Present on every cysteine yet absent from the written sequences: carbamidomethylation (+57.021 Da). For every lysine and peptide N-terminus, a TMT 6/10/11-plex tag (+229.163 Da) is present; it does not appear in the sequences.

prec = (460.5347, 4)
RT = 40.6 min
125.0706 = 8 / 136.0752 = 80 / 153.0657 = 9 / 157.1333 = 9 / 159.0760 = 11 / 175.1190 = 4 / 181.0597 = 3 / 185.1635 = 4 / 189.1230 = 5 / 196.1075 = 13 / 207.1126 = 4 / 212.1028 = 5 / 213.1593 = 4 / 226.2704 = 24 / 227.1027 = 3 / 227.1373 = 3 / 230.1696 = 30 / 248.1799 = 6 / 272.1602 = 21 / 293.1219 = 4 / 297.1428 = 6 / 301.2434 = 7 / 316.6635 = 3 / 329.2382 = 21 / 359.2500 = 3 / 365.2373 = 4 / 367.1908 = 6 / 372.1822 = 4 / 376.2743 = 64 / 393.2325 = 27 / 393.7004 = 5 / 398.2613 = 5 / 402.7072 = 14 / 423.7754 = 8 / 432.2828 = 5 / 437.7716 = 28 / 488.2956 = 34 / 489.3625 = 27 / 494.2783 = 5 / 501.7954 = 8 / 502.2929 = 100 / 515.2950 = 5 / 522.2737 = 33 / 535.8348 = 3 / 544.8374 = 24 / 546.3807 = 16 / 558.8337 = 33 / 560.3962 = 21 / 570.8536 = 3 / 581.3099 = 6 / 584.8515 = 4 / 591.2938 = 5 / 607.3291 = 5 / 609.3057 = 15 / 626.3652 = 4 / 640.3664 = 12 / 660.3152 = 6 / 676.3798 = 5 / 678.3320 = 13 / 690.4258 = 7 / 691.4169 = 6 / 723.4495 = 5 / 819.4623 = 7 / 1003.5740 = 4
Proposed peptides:
  KGTEELYAIK (99%)
Chemical formula: C76[13C]12H146N15[15N]3O23
Matched intensity: 48%
Bond coverage: 6 of 9
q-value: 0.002
Observed mass: 1838.110 Da
Peak annotations: 376.2743: y1, 489.3625: y2, 560.3962: y3, 723.4495: y4, 437.7716: b4 2+, 1003.5740: b5, 502.2929: b5 2+, 558.8337: b6 2+, 640.3664: b7 2+, 359.2500: y1-NH3, 159.0760: internal GT, 136.0752: Y immonium, 230.1696: tag ion

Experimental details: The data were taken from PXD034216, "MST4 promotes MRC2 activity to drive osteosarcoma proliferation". Derived from Homo sapiens. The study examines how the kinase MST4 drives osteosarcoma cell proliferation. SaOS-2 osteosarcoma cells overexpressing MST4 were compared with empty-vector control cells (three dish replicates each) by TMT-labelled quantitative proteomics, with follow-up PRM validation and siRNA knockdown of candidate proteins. Conditions of this sample: strain: SaOS-2; material: osteosarcoma cells; tmt mix: MST4 overexpression and empty vector control, three replicates each. The sample was digested using trypsin. Spectra were acquired by HCD fragmentation; the instrument was Orbitrap Fusion.